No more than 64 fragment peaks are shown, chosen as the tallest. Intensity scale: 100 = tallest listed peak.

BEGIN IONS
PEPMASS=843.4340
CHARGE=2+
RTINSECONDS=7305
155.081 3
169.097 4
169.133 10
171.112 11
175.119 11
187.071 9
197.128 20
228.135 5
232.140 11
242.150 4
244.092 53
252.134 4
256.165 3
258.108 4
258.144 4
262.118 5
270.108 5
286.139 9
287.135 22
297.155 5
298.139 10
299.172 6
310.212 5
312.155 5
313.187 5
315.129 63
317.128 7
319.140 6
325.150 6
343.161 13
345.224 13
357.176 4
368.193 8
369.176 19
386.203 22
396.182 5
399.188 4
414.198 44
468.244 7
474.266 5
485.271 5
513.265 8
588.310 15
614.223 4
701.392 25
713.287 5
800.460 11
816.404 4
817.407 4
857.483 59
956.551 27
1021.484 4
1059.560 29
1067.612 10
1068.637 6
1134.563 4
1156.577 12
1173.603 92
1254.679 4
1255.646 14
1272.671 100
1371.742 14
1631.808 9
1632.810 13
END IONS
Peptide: GADAVVNCVGVLNELGR
P(correct): 99%
Modifications: none
Elemental formula: C70H120N22O24S
Theoretical neutral mass: 1684.8567 Da
Mass error: -1.9 ppm
Matched intensity: 76%
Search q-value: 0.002
Organism: Ruegeria pomeroyi
Neutral mass: 1684.853 Da
Stretches of unproven order: G1-D3
Fragment ions:
  171.112 AV internal
  175.119 y1
  187.071 AD internal
  228.135 LN internal
  232.140 y2
  244.092 b3
  256.165 VGV internal
  258.108 ADA internal
  286.139 DAV internal
  287.135 a4
  313.187 VVN internal
  315.129 b4
  317.128 VNC internal
  345.224 y3
  357.176 LNE internal
  386.203 a5
  414.198 b5
  474.266 y4
  485.271 a6
  513.265 b6
  588.310 y5
  701.392 y6
  713.287 b8-NH3
  800.460 y7
  857.483 y8
  956.551 y9
  1059.560 y10
  1156.577 y11-NH3
  1173.603 y11
  1255.646 y12-NH3
  1272.671 y12
  1371.742 y13

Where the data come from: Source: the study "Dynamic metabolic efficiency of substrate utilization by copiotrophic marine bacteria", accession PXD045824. The study's record names Alteromonas macleodii and Ruegeria pomeroyi DSS-3. Recorded for this sample: strain: DSS-3; material: cells; medium: acetate. The digestion used trypsin. The peptides were measured on Orbitrap Fusion.